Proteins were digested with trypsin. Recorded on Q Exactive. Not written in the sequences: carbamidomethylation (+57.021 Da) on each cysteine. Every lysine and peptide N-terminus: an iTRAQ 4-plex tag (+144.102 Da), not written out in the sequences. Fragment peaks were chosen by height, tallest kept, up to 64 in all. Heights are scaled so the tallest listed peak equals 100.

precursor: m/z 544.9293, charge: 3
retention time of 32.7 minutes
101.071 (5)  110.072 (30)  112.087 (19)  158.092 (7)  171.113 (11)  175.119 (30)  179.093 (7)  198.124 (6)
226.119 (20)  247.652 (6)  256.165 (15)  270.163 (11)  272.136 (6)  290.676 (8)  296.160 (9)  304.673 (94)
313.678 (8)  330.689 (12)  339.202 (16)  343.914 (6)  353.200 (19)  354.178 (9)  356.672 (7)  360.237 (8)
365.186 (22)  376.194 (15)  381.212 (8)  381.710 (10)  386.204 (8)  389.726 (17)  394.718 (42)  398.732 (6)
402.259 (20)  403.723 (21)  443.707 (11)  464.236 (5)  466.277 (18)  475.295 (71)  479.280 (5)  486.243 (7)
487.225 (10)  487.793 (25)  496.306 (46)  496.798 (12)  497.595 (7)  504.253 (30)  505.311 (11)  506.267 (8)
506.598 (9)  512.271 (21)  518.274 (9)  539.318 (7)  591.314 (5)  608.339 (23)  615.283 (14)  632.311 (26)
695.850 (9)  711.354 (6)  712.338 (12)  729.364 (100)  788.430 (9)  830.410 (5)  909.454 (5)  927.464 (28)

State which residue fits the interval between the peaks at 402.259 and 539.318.
The gap is 137.059, which matches histidine (H), residue mass 137.059.

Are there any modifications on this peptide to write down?
Modified: yes (phosphorylation on S4).

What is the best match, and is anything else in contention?
1. TRHS(ph)PTPQQSNR 99%

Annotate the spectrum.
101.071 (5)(imm Q)  110.072 (30)(imm H)  112.087 (19)(imm R-17)  158.092 (7)(y1-17)  171.113 (11)(?)  175.119 (30)(y1)  179.093 (7)(?)  198.124 (6)(internal PQ-28)
226.119 (20)(internal PQ)  247.652 (6)(?)  256.165 (15)(?)  270.163 (11)(b3^2)  272.136 (6)(y2-17)  290.676 (8)(?)  296.160 (9)(internal PTP)  304.673 (94)(b4-98^2)
313.678 (8)(?)  330.689 (12)(?)  339.202 (16)(?)  343.914 (6)(?)  353.200 (19)(b5-98^2)  354.178 (9)(internal PQQ)  356.672 (7)(y6-17^2)  360.237 (8)(?)
365.186 (22)(y6^2)  376.194 (15)(y3)  381.212 (8)(?)  381.710 (10)(?)  386.204 (8)(?)  389.726 (17)(?)  394.718 (42)(?)  398.732 (6)(?)
402.259 (20)(b2)  403.723 (21)(b6-98^2)  443.707 (11)(b6-18^2)  464.236 (5)(y8^2)  466.277 (18)(?)  475.295 (71)(?)  479.280 (5)(?)  486.243 (7)(y4-18)
487.225 (10)(y4-17)  487.793 (25)(?)  496.306 (46)(?)  496.798 (12)(?)  497.595 (7)(?)  504.253 (30)(y4)  505.311 (11)(?)  506.267 (8)(?)
506.598 (9)(?)  512.271 (21)(parent-98^3)  518.274 (9)(?)  539.318 (7)(b3)  591.314 (5)(?)  608.339 (23)(b4-98)  615.283 (14)(y5-17)  632.311 (26)(y5)
695.850 (9)(?)  711.354 (6)(y6-18)  712.338 (12)(y6-17)  729.364 (100)(y6)  788.430 (9)(?)  830.410 (5)(y7)  909.454 (5)(y8-18)  927.464 (28)(y8)